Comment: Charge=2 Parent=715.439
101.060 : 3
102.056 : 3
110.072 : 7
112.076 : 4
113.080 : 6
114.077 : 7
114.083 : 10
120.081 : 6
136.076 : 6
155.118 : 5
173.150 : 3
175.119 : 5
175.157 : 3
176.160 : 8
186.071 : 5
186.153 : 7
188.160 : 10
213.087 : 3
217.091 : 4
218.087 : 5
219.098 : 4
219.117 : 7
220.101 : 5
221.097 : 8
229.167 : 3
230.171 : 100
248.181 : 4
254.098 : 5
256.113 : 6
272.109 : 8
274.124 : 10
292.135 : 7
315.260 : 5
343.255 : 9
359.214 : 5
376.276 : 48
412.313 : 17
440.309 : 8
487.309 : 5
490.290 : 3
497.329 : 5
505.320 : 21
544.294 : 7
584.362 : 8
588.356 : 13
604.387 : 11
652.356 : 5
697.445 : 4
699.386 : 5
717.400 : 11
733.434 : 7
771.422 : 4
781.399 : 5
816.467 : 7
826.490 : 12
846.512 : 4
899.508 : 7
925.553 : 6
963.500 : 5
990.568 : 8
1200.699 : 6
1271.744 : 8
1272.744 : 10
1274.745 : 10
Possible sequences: {"(tmt)-PIGSLEVEK(tmt)": "99%"}
Modifications: a TMT 6/10/11-plex tag on the N-terminus and a TMT 6/10/11-plex tag on K9; Molecular formula: C59[13C]8H114N12[15N]2O19; Calculated monoisotopic mass: 1428.8594 Da; Bond coverage: 7 of 8; Observed mass: 1428.863 Da; Peptide ends: one end was not made by the enzyme
Fragment annotation:
mz,ion
102.056,imm E
230.171,tag ion
376.276,y1
412.313,a2
440.309,b2
487.309,y2-H2O
497.329,b3
505.320,y2
584.362,b4
604.387,y3
697.445,b5
733.434,y4
826.490,b6
846.512,y5
925.553,b7
990.568,y7

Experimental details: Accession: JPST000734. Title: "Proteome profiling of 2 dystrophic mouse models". The sample under study is from Mus musculus. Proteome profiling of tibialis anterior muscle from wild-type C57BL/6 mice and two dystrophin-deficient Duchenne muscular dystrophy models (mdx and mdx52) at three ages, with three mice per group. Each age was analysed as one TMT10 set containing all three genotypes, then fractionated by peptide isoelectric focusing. Experimental condition: strain: C57BL/6 background; material: tibialis anterior muscle; health: mixed: healthy and Duchenne muscular dystrophy models; time: 80 weeks of age; multiplexed genotypes: wild type, mdx, mdx52 (3 mice each); fraction: IEF fraction 59. Digested with trypsin. Recorded with HCD fragmentation (instrument: Q Exactive).